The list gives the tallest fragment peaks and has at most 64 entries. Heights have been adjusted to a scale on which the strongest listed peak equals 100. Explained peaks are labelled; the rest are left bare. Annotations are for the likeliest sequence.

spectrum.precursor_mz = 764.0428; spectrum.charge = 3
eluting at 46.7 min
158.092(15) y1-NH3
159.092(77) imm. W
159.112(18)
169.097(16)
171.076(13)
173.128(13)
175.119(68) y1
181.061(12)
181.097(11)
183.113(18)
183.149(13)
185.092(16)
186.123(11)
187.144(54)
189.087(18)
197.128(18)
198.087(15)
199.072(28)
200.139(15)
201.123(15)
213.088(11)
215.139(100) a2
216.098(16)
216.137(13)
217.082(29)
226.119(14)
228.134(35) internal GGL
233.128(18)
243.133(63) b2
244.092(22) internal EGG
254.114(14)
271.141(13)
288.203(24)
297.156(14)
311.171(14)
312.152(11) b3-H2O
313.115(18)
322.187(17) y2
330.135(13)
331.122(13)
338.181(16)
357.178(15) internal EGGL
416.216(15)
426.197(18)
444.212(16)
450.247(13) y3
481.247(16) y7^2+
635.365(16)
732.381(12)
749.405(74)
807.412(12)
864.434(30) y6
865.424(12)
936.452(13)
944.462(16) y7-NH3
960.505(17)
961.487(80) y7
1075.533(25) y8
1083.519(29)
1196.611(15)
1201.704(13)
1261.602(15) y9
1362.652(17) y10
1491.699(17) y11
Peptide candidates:
1) IESEGGLIETWNPNNK[+58.0055]QFR | 70%

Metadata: Proteins were subjected to digestion with trypsin. The spectra were recorded with HCD fragmentation.